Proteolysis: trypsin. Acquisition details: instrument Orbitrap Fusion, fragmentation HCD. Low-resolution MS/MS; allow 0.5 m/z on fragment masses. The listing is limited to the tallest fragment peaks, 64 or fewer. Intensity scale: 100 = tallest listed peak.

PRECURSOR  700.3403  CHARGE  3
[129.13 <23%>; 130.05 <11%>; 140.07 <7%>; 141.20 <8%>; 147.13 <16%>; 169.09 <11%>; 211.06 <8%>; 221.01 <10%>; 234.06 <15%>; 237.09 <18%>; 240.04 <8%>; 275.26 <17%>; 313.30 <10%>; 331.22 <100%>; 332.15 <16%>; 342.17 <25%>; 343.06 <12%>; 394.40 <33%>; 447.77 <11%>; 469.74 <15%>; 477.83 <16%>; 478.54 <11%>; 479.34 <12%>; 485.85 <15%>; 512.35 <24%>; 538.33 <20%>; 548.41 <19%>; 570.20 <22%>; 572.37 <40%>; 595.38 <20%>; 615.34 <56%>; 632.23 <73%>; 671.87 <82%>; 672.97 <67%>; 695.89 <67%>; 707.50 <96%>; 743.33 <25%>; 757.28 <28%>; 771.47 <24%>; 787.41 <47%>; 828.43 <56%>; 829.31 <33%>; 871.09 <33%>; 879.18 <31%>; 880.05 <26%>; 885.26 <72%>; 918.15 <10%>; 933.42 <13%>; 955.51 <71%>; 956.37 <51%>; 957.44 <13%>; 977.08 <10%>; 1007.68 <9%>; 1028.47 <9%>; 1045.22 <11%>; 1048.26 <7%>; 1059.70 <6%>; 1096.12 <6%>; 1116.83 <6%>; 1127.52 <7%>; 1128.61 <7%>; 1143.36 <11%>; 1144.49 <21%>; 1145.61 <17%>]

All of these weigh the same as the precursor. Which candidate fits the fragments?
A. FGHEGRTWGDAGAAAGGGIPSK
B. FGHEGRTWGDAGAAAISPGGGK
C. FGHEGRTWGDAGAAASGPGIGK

Answer: A
b and y ions matched: 23 for A, 19 for B and 19 for C.

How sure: 0.99
Annotated peaks: y1-H2O at 129.13 | y1 at 147.13 | y2 at 234.06 | y3 at 331.22 | b3 at 342.17 | y12-H2O^2 at 469.74 | y12^2 at 478.54 | b10^2 at 572.37 | y7 at 615.34 | y20^3 at 632.23 | b13^2 at 671.87 | b14^2 at 707.50 | b15^2 at 743.33 | y9 at 757.28 | b16^2 at 771.47 | y10 at 828.43 | y10 M+1 at 829.31 | y19^2 at 879.18 | b19^2 or y11 at 885.26 | b20^2 at 933.42 | b9 at 1028.47 | y14 at 1128.61 | b10 at 1143.36